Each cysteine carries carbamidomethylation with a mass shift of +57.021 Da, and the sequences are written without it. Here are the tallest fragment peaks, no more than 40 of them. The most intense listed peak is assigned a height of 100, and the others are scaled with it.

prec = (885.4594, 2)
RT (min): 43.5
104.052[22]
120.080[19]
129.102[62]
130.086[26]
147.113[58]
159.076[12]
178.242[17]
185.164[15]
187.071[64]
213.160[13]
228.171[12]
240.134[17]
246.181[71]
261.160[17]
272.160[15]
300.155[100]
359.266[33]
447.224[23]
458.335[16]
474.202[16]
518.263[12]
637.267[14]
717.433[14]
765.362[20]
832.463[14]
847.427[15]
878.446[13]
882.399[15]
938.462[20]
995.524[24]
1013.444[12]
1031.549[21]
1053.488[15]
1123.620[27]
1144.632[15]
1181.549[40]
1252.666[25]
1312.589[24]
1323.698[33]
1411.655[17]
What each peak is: {"147.113": "y(1)+", "246.181": "y(2)+", "359.266": "y(3)+", "458.335": "y(4)+", "717.433": "y(6)+", "832.463": "y(7)+", "995.524": "y(8)+", "1123.620": "y(9)+", "1252.666": "y(10)+", "1323.698": "y(11)+", "187.071": "b(2)+", "300.155": "b(3)+", "447.224": "b(4)+", "518.263": "b(5)+", "938.462": "b(8)+", "1053.488": "b(9)+", "1181.549": "b(10)+", "1312.589": "b(11)+", "1411.655": "b(12)+", "129.102": "y(1)-H2O+", "130.086": "y(1)-NH3+", "228.171": "y(2)-H2O+", "159.076": "a(2)+", "272.160": "a(3)+", "185.164": "VI-CO internal", "213.160": "VI internal", "261.160": "LF internal", "474.202": "DQMV internal", "104.052": "M immonium", "120.080": "F immonium"}
Proposed peptides: {"DALFAEKYDQMVIVK": "99%"}
Modifications: none
Chemical formula: C81H128N18O24S
Monoisotopic mass: 1768.9070 Da
Mass error: -1.5 ppm
Bond coverage: 13 of 14
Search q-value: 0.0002
Protein: GTP cyclohydrolase 1 (folE, A0A0T7ANB3)
Protein positions: 62-76
Measured neutral mass: 1768.904 Da
Specificity: one end was not made by the enzyme
Order not fixed by the main ion series: D1-A2

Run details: Sample source (organism): Prevotella intermedia ATCC 25611 = DSM 20706. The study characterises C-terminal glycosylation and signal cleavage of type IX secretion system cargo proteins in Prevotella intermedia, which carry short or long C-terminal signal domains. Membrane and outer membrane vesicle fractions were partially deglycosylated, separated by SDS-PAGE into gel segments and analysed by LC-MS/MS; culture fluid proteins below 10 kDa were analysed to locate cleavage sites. Experimental condition: strain: ATCC 25611; medium: brain-heart infusion and tryptic soy broth with hemin, vitamin K and cysteine; time: 24 h growth. Protein digestion was performed with trypsin. Instrument of acquisition: Orbitrap Fusion Lumos.